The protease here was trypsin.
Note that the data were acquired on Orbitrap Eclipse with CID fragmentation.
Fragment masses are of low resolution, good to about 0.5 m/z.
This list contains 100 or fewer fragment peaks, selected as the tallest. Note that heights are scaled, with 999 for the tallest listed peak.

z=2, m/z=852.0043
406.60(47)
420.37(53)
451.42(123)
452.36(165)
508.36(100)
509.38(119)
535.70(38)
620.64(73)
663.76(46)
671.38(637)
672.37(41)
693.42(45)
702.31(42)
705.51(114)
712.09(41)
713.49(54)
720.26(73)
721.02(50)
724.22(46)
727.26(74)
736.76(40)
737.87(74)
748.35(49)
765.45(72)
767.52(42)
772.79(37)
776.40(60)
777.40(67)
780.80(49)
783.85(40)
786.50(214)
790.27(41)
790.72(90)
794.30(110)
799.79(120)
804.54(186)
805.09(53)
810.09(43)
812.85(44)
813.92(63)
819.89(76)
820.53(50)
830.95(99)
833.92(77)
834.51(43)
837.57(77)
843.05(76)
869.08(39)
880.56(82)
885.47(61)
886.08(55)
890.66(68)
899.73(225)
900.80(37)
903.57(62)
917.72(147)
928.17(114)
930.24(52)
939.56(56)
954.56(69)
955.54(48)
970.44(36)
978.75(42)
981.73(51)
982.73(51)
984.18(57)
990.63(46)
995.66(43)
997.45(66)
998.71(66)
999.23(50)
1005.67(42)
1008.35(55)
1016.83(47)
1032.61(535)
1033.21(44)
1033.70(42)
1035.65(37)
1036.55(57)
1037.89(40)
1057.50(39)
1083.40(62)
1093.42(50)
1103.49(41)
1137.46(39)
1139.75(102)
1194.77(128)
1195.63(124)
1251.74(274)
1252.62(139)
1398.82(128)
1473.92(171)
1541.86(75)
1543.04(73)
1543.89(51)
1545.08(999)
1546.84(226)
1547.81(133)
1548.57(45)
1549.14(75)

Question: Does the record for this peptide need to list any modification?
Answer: Yes, as follows: a TMTpro tag on the N-terminus and a TMTpro tag on K10.

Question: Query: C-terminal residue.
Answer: K = lysine.

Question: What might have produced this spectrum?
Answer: [+304.2071]-FGPVVIDYGK[+304.2071] 99%

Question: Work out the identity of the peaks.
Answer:
y1 451.42
b1 452.36
y2 508.36
b2 509.38
y3 671.38
y3 iso1 672.37
b4 705.51
y4 786.50
b5 804.54
y5 or b6-H2O 899.73
b6 917.72
y6 998.71
b7 1032.61
y8 1194.77
y9 1251.74
y9 iso1 1252.62

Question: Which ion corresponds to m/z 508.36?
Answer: You are looking at y2 at m/z 508.36, which corresponds to the last 2 residues (GK), charge 1+.

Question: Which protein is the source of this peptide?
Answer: Cytoplasmic dynein 1 heavy chain 1 (Dync1h1, Q9JHU4), residues 1100 to 1109.